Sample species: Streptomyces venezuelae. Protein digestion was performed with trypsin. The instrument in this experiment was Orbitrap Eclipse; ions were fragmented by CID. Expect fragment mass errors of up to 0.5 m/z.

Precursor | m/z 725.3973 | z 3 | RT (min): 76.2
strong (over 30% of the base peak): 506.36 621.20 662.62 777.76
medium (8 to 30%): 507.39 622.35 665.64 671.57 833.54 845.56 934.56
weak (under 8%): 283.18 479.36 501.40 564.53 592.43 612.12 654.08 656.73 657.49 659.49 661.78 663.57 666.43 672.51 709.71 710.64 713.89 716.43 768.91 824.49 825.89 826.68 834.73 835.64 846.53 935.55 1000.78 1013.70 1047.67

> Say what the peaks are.
| m/z | ion |
|---|---|
| 506.36 | y4 |
| 833.54 | y7 +LVD |
| 934.56 | y8 +T |
| 1047.67 | y9 +L |
| 665.64 | y12²⁺ +PAN |
| 501.40 | b2 +[TMTpro]-PV |
| 659.49 | b4 +SA |
| 845.56 | b6 +GE |
| 564.53 | b9²⁺ +PAN |
| 621.20 | b10²⁺ +L |
| 671.57 | b11²⁺ +T |
| 777.76 | b13²⁺ +LV |
| 1000.78 | b17²⁺ |
| 612.12 | b10-H2O²⁺ |
| 662.62 | b11-H2O²⁺ |
| 507.39 | y4 iso1 |
| 834.73 | y7 iso1 |
| 846.53 | b6 iso1 |
| 935.55 | y8 iso1 |

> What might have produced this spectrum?
* [TMTpro]-PVSAGEPANLTLVDPAYR (0.99)

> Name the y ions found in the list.
y4, y7, y8, y9 and y12.

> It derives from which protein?
Dihydroorotase (pyrC, A0A5P2B2B1), residues 377 to 394.